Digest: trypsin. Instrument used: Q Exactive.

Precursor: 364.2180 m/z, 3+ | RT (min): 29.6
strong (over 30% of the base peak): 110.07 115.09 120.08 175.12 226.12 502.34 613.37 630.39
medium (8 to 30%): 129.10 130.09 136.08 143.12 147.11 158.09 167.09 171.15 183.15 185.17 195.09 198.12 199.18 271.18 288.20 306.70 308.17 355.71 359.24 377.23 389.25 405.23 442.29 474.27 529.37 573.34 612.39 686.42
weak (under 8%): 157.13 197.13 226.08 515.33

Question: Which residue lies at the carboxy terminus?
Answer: Arginine, written R.

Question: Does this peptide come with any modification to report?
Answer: None.

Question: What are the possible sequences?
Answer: PIGHLVDALR - 0.99

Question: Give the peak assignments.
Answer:
175.12	y1 +R
288.20	y2 +L
359.24	y3 +A
474.27	y4 +D
573.34	y5 +V
686.42	y6 +L
405.23	b4
158.09	y1-NH3
271.18	y2-NH3
183.15	a2
377.23	a4
308.17	int(IGH)
110.07	immonium H

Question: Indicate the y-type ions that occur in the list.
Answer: y1, y2, y3, y4, y5 and y6.

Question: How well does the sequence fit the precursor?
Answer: Using the theoretical m/z of 364.2171, one obtains an error of +2.5 ppm.